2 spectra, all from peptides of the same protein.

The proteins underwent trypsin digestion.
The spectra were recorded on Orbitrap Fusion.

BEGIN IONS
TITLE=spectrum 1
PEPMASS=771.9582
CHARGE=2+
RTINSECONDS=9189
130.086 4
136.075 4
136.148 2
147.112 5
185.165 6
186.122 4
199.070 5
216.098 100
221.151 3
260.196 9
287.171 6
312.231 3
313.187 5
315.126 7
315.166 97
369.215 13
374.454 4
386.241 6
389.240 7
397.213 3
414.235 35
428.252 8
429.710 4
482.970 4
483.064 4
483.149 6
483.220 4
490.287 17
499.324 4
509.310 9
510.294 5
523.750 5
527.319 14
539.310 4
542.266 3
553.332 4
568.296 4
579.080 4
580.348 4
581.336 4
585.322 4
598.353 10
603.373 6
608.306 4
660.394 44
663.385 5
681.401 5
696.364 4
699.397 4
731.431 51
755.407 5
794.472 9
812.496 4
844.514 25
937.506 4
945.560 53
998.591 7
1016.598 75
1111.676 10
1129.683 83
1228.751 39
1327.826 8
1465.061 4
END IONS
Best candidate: TNVVLATLAGLTELK
Confidence in the match: 0.99
Other possibilities: none in contention
What each peak is:
ion	m/z
y1-NH3+	130.086
y1+	147.112
b2-NH3+	199.070
b2+	216.098
y2+	260.196
a3+	287.171
int NVV	313.187
b3+	315.166
a4+	386.241
y3+	389.240
b4-NH3+	397.213
b4+	414.235
y4+	490.287
a5+	499.324
b5-H2O+	509.310
b5-NH3+	510.294
b5+	527.319
b6-H2O+	580.348
b6-NH3+	581.336
b6+	598.353
y5+	603.373
y6+	660.394
b7-H2O+	681.401
b7+	699.397
y7+	731.431
b8-H2O+	794.472
b8+	812.496
y8+	844.514
y9+	945.560
y10-H2O+	998.591
y10+	1016.598
y11-H2O+	1111.676
y11+	1129.683
y12+	1228.751
y13+	1327.826

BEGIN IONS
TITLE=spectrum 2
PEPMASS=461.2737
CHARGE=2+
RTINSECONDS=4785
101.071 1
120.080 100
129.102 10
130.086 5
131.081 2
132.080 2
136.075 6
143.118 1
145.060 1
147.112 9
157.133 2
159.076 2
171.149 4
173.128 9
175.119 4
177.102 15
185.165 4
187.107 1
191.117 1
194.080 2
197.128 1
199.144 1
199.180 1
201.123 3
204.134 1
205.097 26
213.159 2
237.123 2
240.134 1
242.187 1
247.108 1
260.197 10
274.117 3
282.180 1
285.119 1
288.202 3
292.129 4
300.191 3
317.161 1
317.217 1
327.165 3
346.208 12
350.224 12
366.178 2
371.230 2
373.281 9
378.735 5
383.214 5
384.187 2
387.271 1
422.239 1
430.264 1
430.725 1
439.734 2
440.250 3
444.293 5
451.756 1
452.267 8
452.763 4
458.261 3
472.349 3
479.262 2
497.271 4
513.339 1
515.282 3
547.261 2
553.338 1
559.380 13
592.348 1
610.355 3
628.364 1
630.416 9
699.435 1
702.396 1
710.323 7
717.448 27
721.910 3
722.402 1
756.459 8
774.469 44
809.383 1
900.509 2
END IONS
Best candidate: FGSASVLLK
Confidence in the match: 0.99
Other possibilities: none in contention
What each peak is:
ion	m/z
Imm-F	120.080
y1-H2O+	129.102
y1-NH3+	130.086
int SA-CO	131.081
int GS	145.060
y1+	147.112
int SA	159.076
a2+	177.102
int VL-CO	185.165
int SV	187.107
b2+	205.097
int VL	213.159
y2-H2O+	242.187
y2+	260.197
b3-H2O+	274.117
int SVL-H2O	282.180
b3+	292.129
int SVL	300.191
y7-H2O++	350.224
int ASVL	371.230
y3+	373.281
y8-H2O++	378.735
precursor-H2O++	452.267
precursor-NH3++	452.763
y4+	472.349
y5+	559.380
y6+	630.416
y7-H2O+	699.435
y7+	717.448
y8-H2O+	756.459
y8+	774.469

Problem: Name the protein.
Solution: Small ribosomal subunit protein uS5 (rpsE, C0CVH0, [Clostridium] asparagiforme).

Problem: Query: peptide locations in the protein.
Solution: FGSASVLLK (92-100), TNVVLATLAGLTELK (137-151).

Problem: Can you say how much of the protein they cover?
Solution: A total of 24 of 169 residues (14%).